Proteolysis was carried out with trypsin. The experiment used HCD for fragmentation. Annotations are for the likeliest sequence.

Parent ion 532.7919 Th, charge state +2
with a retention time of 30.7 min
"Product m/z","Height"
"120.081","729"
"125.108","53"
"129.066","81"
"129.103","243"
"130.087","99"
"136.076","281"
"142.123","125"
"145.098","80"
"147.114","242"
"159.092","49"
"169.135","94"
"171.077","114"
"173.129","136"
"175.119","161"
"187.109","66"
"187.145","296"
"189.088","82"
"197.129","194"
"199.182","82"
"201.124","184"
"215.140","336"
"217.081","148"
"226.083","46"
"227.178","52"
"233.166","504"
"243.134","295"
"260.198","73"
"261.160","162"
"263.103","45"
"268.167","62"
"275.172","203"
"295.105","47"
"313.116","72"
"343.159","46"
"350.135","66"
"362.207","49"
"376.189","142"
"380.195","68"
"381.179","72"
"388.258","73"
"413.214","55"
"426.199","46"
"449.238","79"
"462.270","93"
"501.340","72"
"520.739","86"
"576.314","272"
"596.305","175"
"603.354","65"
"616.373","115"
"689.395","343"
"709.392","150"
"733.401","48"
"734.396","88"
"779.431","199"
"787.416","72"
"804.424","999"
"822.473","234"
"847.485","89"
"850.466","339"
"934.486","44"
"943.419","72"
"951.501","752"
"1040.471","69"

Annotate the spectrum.
175.119 is y1, 462.270 is y4, 576.314 is y5, 689.395 is y6, 804.424 is y7, 951.501 is y8, 261.160 is b2, 376.189 is b3, 233.166 is a2, 120.081 is F immonium

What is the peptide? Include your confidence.
IFDLNSISR
Confidence: 0.99
Next best: none in contention

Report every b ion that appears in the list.
b2 and b3.

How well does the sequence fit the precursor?
The expected m/z is 532.7904, making the error +2.9 ppm.